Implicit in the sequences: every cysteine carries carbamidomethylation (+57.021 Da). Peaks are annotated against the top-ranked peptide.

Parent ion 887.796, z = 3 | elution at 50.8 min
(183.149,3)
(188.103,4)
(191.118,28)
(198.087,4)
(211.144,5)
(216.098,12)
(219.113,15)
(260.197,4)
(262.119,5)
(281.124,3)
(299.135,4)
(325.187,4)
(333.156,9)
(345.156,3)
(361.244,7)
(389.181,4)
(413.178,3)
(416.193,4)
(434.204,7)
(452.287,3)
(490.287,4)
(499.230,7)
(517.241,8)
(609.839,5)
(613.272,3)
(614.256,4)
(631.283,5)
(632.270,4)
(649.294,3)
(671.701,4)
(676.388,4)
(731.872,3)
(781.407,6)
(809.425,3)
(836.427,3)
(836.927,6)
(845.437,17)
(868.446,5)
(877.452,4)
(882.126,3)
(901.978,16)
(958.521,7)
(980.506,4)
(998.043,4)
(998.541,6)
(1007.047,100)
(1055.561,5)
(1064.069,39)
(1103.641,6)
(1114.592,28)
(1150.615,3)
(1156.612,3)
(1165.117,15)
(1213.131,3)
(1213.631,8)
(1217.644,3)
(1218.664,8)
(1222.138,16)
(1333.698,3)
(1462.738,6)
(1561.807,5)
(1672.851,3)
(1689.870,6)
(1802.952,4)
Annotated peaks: int. PL-CO 183.15, int. NT-CO 188.10, a_2 191.12, int. NT-H2O 198.09, int. PL 211.14, int. NT 216.10, b_2 219.11, y_2 260.20, int. FN 262.12, int. NPL 325.19, b_3 333.16, y_3 361.24, b_4-H2O 416.19, b_4 434.20, int. PLIQ 452.29, y_4 490.29, b_5-H2O 517.24, y_11^2 609.84, b_6-H2O 631.28, b_6-NH3 632.27, b_6 649.29, y_6 676.39, y_13^2 731.87, y_14^2 781.41, y_15-H2O^2 836.43, y_15-NH3^2 836.93, y_15^2 845.44, prec-NH3^3 882.13, y_16^2 901.98, y_17^2 958.52, y_18-H2O^2 998.04, y_18-NH3^2 998.54, y_18^2 1007.05, y_19-NH3^2 1055.56, y_19^2 1064.07, y_10 1103.64, y_20^2 1114.59, y_21-NH3^2 1156.61, y_21^2 1165.12, y_22-H2O^2 1213.13, y_22-NH3^2 1213.63, y_11 1218.66, y_22^2 1222.14, y_12 1333.70, y_13 1462.74, y_14 1561.81, y_15-NH3 1672.85, y_15 1689.87, y_16 1802.95
Rank 1: AFNTTNPLIQVEDDRTGLSVETLK (secure)
Molecular formula: C115H189N31O41; Bonds covered: 17 of 23; Protein match: Glycogen phosphorylase (glgP, P73511); Location: 7-30; Species: Synechocystis sp.; Specificity: one end was not made by the enzyme; Residues whose order the peaks leave open: A1-F2, R15-L18, S19-V20, L23-K24

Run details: The sample material stems from Synechocystis sp. PCC 6803 substr. GT-I. Sample conditions: strain: PCC 6803 substrain GT-I; material: cells; medium: BG-11; setting: turbidostat photobioreactor, artificial day-night light regime, 7% CO2. The peptides result from digestion with trypsin. Instrument: Q Exactive HF, HCD.